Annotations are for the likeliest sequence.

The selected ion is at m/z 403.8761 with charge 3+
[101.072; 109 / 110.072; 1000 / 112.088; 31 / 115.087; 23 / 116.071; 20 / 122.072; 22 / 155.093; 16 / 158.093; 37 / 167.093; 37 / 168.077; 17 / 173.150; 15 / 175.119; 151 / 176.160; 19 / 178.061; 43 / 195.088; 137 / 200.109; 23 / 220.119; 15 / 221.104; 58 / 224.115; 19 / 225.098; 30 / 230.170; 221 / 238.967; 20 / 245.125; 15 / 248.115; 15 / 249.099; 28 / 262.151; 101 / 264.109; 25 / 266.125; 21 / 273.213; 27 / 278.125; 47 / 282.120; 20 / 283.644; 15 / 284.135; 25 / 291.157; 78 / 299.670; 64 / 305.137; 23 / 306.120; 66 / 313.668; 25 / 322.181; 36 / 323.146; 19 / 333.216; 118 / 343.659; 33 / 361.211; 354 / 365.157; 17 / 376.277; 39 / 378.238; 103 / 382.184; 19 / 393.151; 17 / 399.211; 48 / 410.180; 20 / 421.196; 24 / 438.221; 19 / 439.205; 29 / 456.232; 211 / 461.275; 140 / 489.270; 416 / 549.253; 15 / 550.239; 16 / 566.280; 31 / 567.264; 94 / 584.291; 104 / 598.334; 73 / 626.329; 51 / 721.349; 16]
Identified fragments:
175.12  y1
262.15  y2
399.21  y3
200.11  y3^2+
456.23  y4
584.29  y5
721.35  y6
361.21  b1
489.27  b2
626.33  b3
313.67  b3^2+
158.09  y1-NH3
245.13  y2-NH3
382.18  y3-NH3
438.22  y4-H2O
439.21  y4-NH3
566.28  y5-H2O
567.26  y5-NH3
283.64  y5-H2O^2+
284.14  y5-NH3^2+
333.22  a1
461.28  a2
598.33  a3
167.09  int. GH-CO
195.09  int. GH
225.10  int. HS
264.11  int. GHS-H2O
266.13  int. QH
282.12  int. GHS
323.15  int. HQG
410.18  int. QGHS
101.07  immonium Q
110.07  immonium H
112.09  immonium R-NH3
230.17  tag ion
ID: [TMT6plex]-MQHQGHSR [99%]
Formula: C46[13C]4H81N18[15N]O14S
Precursor mass error: +2.4 ppm
Protein: Vacuolar protein sorting-associated protein 35 (Vps35, Q9EQH3)
Species: Mus musculus
Stretches of unproven order: none

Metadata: Taxonomy: Mus musculus. Recorded for this sample: material: skeletal muscle. enzyme=trypsin. These spectra were measured on Q Exactive HF.